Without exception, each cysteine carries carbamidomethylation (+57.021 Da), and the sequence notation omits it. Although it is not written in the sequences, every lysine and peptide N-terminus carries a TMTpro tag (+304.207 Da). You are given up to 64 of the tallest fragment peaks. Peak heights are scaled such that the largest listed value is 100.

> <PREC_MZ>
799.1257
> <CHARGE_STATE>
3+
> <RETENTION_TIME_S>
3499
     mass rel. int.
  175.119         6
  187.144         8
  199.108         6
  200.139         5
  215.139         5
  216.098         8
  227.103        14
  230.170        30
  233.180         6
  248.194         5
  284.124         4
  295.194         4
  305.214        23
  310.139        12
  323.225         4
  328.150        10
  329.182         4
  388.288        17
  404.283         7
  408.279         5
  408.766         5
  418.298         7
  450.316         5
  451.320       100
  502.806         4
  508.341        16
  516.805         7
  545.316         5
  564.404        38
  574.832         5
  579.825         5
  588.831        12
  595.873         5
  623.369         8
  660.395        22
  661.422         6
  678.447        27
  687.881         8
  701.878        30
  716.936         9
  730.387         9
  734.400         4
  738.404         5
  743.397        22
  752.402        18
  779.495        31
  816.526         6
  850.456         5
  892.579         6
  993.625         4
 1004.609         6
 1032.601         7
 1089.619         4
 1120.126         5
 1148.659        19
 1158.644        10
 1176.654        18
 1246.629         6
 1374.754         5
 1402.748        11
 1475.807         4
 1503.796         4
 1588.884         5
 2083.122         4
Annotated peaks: 451.320 = y1 +K | 564.404 = y2 +L | 678.447 = y3 +N | 779.495 = y4 +T | 892.579 = y5 +L | 993.625 = y6 +T | 418.298 = b1 +L | 816.526 = b4 +RLE | 408.766 = b4^2+ | 1032.601 = b6 +SE | 516.805 = b6^2+ | 1089.619 = b7 +G | 545.316 = b7^2+ | 1176.654 = b8 +S | 588.831 = b8^2+ | 1402.748 = b10 +PE | 701.878 = b10^2+ | 1503.796 = b11 +T | 752.402 = b11^2+ | 661.422 = y3-17 | 738.404 = y11-17^2+ | 1158.644 = b8-18 | 579.825 = b8-18^2+ | 743.397 = b11-18^2+ | 850.456 = b13-18^2+ | 1004.609 = a6 | 1148.659 = a8 | 1374.754 = a10 | 1475.807 = a11 | 187.144 = int(TL-28) | 199.108 = int(PE-28) | 215.139 = int(TL) | 216.098 = int(TN) | 227.103 = int(PE) | 310.139 = int(PET-18) | 328.150 = int(PET) | 329.182 = int(LTN) | 305.214 = whole tag
Assignment: LRLESEGSPETLTNLK
Estimated probability: 99%
Alternatives: none
Modified residues: only the fixed ones | Formula: C92[13C]14H181N23[15N]4O34 | Calculated mass: 2394.3615 Da | Bond coverage: 11 of 15 | Source protein: Very-long-chain (3R)-3-hydroxyacyl-CoA dehydratase (Hacd3, A6J5D7) | Protein positions: 131-146 | Protein's organism: Rattus norvegicus | Neutral mass: 2394.355 Da

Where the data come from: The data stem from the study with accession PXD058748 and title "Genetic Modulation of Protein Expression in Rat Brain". Organism: Rattus norvegicus. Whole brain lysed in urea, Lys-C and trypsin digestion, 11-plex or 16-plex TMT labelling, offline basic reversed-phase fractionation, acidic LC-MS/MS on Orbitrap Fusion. The digesting enzyme was trypsin. Fragmentation was carried out by HCD, with Orbitrap Fusion as the instrument.